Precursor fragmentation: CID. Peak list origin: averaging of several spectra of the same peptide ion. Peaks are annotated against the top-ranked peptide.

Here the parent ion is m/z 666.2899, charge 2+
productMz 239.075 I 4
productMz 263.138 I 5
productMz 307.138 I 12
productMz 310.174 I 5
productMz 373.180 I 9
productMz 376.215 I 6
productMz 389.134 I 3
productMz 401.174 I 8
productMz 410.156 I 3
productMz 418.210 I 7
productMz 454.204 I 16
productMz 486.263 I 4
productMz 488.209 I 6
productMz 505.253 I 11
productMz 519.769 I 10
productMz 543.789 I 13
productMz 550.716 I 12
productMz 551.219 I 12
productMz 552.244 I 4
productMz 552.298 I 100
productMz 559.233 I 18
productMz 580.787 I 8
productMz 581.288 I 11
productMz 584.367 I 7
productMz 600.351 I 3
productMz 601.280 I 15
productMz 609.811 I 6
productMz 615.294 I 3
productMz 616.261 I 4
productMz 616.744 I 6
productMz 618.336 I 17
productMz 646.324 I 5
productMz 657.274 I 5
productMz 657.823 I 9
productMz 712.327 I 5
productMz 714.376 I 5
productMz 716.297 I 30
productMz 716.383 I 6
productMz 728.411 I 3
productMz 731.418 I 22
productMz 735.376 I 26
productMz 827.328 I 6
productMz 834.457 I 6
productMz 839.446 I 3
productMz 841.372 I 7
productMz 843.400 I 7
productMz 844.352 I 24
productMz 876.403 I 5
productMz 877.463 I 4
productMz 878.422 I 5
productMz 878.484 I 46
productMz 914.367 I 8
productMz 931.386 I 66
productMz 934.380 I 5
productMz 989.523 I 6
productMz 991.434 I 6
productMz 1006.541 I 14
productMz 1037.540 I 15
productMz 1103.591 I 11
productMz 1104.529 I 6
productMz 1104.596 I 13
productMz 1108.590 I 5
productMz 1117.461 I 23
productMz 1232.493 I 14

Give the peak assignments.
y2 +C[+57.0215]K (307.138); y3 +F (454.204); y5 +DF (716.297); y6 +Q (844.352); y7 +S (931.386); y8 +W (1117.461); y8++ (559.233); y9 +D (1232.493); y9++ (616.744); b3 +VDW (401.174); b4 +S (488.209); b5 +Q (616.261); y6-NH3 (827.328); y7-NH3 (914.367); y8-NH3++ (550.716); a3 (373.180); prec-H2O++ (657.274); internal DWS (389.134); y8-NH3++ isotope (551.219)

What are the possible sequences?
* VDWSQDFFC[+57.0215]K | very strong, 99%